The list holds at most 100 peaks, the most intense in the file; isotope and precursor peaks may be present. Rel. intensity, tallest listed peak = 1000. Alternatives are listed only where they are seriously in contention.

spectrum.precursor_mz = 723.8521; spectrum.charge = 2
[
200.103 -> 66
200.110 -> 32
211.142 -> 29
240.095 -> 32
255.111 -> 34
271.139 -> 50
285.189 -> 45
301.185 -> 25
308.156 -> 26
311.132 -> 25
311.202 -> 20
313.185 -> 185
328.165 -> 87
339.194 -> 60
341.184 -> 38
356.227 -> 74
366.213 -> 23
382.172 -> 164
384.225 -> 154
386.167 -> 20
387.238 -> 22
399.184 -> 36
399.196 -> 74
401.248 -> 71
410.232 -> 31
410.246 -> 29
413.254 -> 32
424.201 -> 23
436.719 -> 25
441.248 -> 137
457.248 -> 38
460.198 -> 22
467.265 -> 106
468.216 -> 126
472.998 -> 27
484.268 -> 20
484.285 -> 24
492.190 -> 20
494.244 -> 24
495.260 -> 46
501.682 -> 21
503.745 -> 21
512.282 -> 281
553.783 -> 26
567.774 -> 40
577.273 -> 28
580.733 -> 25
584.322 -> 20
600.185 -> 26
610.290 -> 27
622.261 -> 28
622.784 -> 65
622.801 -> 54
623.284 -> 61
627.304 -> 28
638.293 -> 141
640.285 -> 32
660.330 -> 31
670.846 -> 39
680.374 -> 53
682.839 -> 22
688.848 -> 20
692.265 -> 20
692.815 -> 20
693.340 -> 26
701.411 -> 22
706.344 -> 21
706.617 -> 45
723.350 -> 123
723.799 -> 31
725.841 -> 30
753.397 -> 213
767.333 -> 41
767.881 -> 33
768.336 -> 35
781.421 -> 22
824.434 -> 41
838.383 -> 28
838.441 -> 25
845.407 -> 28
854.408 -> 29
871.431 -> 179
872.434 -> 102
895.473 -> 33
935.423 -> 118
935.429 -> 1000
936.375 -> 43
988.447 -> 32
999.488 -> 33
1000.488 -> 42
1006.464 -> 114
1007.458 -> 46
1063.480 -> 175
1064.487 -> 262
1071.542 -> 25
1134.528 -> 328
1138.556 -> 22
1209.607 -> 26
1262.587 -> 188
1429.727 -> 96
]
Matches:
  ALQAGAPAEGSAM(ox)TR (very high)
Monoisotopic mass: 1445.6933 Da | Matched intensity: 45% | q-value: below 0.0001 | From protein: DNA repair protein RecN (CCNA_02062, A0A0H3C835) | Protein positions: 258-272
Peak annotations: [(1134.528, "y(12)"), (512.282, "b(6)"), (1262.587, "y(13)"), (313.185, "b(3)"), (871.431, "y(9)-CH4SO"), (1063.480, "y(11)"), (384.225, "b(4)"), (638.293, "y(6)"), (441.248, "b(5)"), (468.216, "y(9)++"), (935.423, "y(9)"), (1006.464, "y(10)"), (872.434, "y(9)-CH4SO isotope"), (328.165, "int. QAGA"), (356.227, "a(4)"), (200.103, "int. AGA"), (622.784, "y(13)-H2O++"), (623.284, "y(13)-H2O++ isotope"), (680.374, "b(8)"), (495.260, "b(6)-NH3"), (1007.458, "y(10) isotope"), (285.189, "a(3)"), (767.333, "y(7)"), (567.774, "y(12)++"), (768.336, "y(7) isotope"), (999.488, "y(11)-CH4SO"), (413.254, "a(5)"), (988.447, "y(10)-H2O"), (838.383, "y(8)"), (494.244, "y(4)"), (484.285, "a(6)"), (366.213, "b(4)-H2O"), (503.745, "y(10)++")]

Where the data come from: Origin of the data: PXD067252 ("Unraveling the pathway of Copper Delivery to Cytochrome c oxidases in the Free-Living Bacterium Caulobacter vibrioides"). In terms of species, the sample is from Caulobacter vibrioides NA1000. The sample: strain: NA1000; material: whole cells. Enzyme: trypsin. Run on timsTOF Pro.